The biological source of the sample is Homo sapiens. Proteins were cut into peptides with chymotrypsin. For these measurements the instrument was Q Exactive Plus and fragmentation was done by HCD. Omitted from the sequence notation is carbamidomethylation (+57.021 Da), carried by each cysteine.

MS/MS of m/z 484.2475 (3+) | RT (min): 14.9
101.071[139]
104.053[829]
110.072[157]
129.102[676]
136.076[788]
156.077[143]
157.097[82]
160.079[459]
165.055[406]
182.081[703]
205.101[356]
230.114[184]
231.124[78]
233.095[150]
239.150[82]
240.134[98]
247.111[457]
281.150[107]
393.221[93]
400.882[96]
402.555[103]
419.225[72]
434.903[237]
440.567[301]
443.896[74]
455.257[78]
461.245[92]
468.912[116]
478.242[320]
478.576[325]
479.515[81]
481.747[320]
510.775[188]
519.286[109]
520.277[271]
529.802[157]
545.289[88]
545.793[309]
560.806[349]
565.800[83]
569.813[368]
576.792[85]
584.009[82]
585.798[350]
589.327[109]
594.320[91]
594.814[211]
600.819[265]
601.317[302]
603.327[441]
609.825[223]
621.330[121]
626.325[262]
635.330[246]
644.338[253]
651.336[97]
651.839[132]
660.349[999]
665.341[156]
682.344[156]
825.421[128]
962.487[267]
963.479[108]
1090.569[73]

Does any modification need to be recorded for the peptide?
None.

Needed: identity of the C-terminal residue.
Y, that is, tyrosine.

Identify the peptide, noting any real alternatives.
MTQKHERMKVY (0.99)

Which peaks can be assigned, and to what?
101.07,imm. Q
104.05,imm. M
110.07,imm. H
136.08,imm. Y
182.08,y1
205.10,a2
230.11,internal-TQ
233.10,b2
281.15,y2
440.57,y10+++
478.24,precursor-H2O+++
478.58,precursor-NH3+++
481.75,y7++
545.29,internal-ERMK
545.79,y8++
576.79,b9-H2O++
585.80,b9++
600.82,y9-H2O++
601.32,y9-NH3++
609.83,y9++
626.33,b10-H2O++
635.33,b10++
651.34,y10-H2O++
651.84,y10-NH3++
660.35,y10++
825.42,y6
962.49,y7
1090.57,y8